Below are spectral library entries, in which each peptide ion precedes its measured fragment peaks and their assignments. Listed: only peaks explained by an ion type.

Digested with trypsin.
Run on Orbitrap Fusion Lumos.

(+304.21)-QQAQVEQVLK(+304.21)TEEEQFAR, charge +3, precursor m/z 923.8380
175.119,40.6 y1
305.214,33.5 whole tag
357.176,14.6 int(QVE)
393.224,12.0 y3
405.278,14.2 a1
433.272,85.4 b1
521.282,44.0 y4
533.336,10.8 a2
561.331,60.2 b2
604.371,9.9 a3
632.368,55.9 b3
650.324,48.8 y5
721.384,14.5 y9 2+
721.887,15.8 y9 2+ isotope
732.431,14.7 a4
760.427,100.0 b4
777.926,15.8 y10 2+
778.427,21.6 y10 2+ isotope
779.367,36.9 y6
827.466,17.3 y11 2+
859.495,52.8 b5
881.029,37.4 b10 2+
891.487,23.7 y12 2+
908.407,31.7 y7
918.168,52.1 precursor-NH3 3+
988.538,53.4 b6
1005.546,18.5 y14 2+
1009.456,93.9 y8
1060.594,15.5 b13 2+
1061.090,24.0 b13 2+ isotope
1069.571,12.9 y15 2+
1105.094,23.4 y16 2+
1116.596,39.0 b7
1160.604,19.7 y17-NH3 2+
1169.117,24.0 y17 2+
1169.622,53.0 y17 2+ isotope
1215.668,27.2 b8
1328.758,18.0 b9
1441.763,41.4 y9
1554.846,42.2 y10
1653.925,17.5 y11
1781.963,13.9 y12
1911.024,18.5 y13
Assignment confidence: confident, 99%

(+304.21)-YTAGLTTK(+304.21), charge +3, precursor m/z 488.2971
272.159,2.0 int(GLT)
305.214,11.3 whole tag
440.282,6.8 a1
451.319,62.7 y1
468.278,24.4 b1
534.356,3.4 y2-H2O
551.313,16.1 b2-H2O
552.367,42.6 y2
569.325,25.6 b2
622.353,3.4 b3-H2O
640.360,22.7 b3
653.415,22.7 y3
697.383,100.0 b4
782.472,10.8 a5
810.468,16.4 b5
893.511,3.5 b6-H2O
Assignment confidence: confident, 99%

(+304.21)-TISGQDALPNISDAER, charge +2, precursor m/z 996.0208
175.119,21.1 y1
212.103,6.9 int(PN)
305.213,10.4 whole tag
325.187,9.3 int(LPN)
375.198,88.9 y3
378.267,8.4 a1
406.262,53.6 b1
490.223,7.0 y4
491.351,7.3 a2
501.334,4.5 b2-H2O
519.345,22.8 b2
527.244,7.2 int(PNISD)
577.256,18.7 y5
598.281,3.8 int(PNISDA)
606.377,26.3 b3
645.386,4.5 b4-H2O
663.399,9.0 b4
690.339,4.9 y6
763.458,4.3 a5
787.353,6.3 y7-NH3
791.456,11.9 b5
804.386,4.1 y7
884.404,16.6 y8-NH3
901.436,84.2 y8
906.483,56.3 b6
977.520,53.4 b7
987.013,38.5 precursor-H2O 2+
1014.522,16.0 y9
1062.605,10.7 a8
1072.590,3.5 b8-H2O
1085.557,100.0 y10
1090.604,75.3 b8
1200.583,19.9 y11
1301.695,4.2 b10
1385.661,28.3 y13
1414.790,9.1 b11
1454.681,4.3 y14-H2O
1472.692,45.2 y14
1585.781,26.8 y15
1616.849,11.9 b13
Assignment confidence: confident, 99%

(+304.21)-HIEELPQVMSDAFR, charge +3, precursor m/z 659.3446
110.071,11.5 imm(H)
175.119,15.4 y1
221.641,9.3 b1 2+
226.118,33.9 int(PQ)
305.214,14.6 whole tag
325.187,11.6 int(PQV)
342.704,63.7 b3 2+
393.225,41.7 y3
407.225,73.8 b4 2+
414.277,11.3 a1
442.273,100.0 b1
463.766,14.1 b5 2+
555.357,19.8 b2
595.284,12.9 y5
684.401,13.3 b3
726.326,38.8 y6
785.448,10.6 a4
792.405,16.8 b11 2+
813.441,35.8 b4
825.392,26.4 y7
926.524,15.8 b5
936.420,7.1 y8-NH3
953.445,16.8 y8
954.453,17.6 y8 isotope
1050.507,38.9 y9
Assignment confidence: confident, 99%

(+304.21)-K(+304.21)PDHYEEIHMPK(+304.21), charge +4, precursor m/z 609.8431
110.071,30.3 imm(H)
269.106,3.8 int(HM)
274.690,7.2 y2 2+
305.214,6.2 whole tag
362.889,5.6 b4 3+
363.224,6.2 b4 3+ isotope
369.260,6.2 b1 2+
417.243,3.8 b5 3+
451.319,16.6 y1
460.258,17.9 b6 3+
475.300,18.1 b3 2+
503.272,40.5 b7 3+
540.966,6.8 b8 3+
543.830,17.6 b4 2+
548.372,100.0 y2
586.653,6.4 b9 3+
625.361,5.1 b5 2+
679.411,12.1 y3
689.885,13.3 b6 2+
737.518,3.7 b1
754.404,56.2 b7 2+
810.947,24.4 b8 2+
816.471,4.2 y4
879.475,2.8 b9 2+
949.594,2.7 b3
Assignment confidence: confident, 99%